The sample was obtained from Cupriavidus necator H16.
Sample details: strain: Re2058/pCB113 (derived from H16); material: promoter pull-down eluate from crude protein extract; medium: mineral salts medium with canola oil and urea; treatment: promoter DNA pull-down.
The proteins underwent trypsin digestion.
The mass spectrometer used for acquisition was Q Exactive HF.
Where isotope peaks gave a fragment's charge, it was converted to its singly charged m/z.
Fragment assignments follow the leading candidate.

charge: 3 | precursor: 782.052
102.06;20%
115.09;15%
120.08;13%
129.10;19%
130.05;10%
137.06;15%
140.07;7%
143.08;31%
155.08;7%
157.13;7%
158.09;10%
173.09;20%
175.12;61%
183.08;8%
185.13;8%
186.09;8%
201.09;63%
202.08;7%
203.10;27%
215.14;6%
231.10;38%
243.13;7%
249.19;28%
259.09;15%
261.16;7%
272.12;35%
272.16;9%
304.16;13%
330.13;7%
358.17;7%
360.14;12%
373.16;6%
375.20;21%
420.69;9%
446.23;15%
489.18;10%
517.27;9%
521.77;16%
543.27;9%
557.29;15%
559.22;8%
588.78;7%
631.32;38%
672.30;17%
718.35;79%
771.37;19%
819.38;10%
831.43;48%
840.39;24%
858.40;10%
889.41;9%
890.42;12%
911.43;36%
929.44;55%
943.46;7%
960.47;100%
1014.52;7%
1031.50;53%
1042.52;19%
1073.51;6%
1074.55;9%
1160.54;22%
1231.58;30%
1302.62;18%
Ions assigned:
175.12 y1
304.16 y2
375.20 y3
446.23 y4
517.27 y5
631.32 y6
718.35 y7
831.43 y8
960.47 y9
1031.50 y10
1160.54 y11
1231.58 y12
1302.62 y13
373.16 b3
559.22 b5
672.30 b6
771.37 b7
858.40 b8
929.44 b9
1042.52 b10
521.77 b10(2+)
557.29 b11(2+)
158.09 y1-17
358.17 y3-17
943.46 y9-17
840.39 b8-18
420.69 b8-18(2+)
911.43 b9-18
115.09 int(AA-28)
143.08 int(AA)
157.13 int(AI-28)
173.09 int(AE-28)
183.08 int(AE-18)
185.13 int(AI)
186.09 int(NA)
201.09 int(AE)
202.08 int(SN)
215.14 int(EL-28)
243.13 int(EL)
272.12 int(AAE)
330.13 int(EAE)
102.06 Imm-E
Possible identities: {"M(+15.99)N(-17.03)KGELVSAIAAEAELSNAAAER": "favoured"}
Observed mass: 2343.134 Da